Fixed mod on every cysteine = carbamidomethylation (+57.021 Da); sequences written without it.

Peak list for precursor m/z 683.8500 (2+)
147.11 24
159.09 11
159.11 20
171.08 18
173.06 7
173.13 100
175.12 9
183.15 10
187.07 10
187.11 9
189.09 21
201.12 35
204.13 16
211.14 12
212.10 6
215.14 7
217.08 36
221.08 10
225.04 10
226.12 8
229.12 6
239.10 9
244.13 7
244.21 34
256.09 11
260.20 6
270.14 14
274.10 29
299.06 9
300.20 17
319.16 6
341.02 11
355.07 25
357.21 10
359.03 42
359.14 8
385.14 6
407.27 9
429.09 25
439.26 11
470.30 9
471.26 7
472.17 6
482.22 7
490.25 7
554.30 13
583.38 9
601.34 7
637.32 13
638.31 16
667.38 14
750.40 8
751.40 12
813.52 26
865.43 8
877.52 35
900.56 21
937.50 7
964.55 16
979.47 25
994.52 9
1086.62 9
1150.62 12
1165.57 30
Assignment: TDGESPIIM(ox)FLK
Estimated confidence: very strong, 99%
Runners-up: n/a
Theoretical neutral mass: 1365.6850 Da
Matched intensity: 31%
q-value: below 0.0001
Measured neutral mass: 1365.685 Da
Order not shown by the fragments: T1-D2, P6-I7
Annotation: y1 (147.11), a2 (189.09), b2 (217.08), b3-18 (256.09), y2 (260.20), b3 (274.10), b4-18 (385.14), y3 (407.27), y7^2 (439.26), internal-PIIM(ox) (471.26), b5-18 (472.17), y4 (554.30), y5 (667.38), y7-64 (813.52), y7 (877.52), y8-64 (900.56), y8 (964.55), y10-64 (1086.62), y10 (1150.62)

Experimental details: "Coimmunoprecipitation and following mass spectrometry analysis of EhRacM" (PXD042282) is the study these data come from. The sample comes from Entamoeba histolytica HM-1:IMSS. Experimental condition: strain: HM-1:IMSS; material: trophozoites; genotype: HA-EhRacM overexpression; treatment: DSP crosslinking; medium: BIS medium; extract: anti-HA co-immunoprecipitation eluate. Proteins were cut into peptides with trypsin. The peptides were measured on Orbitrap Fusion Lumos.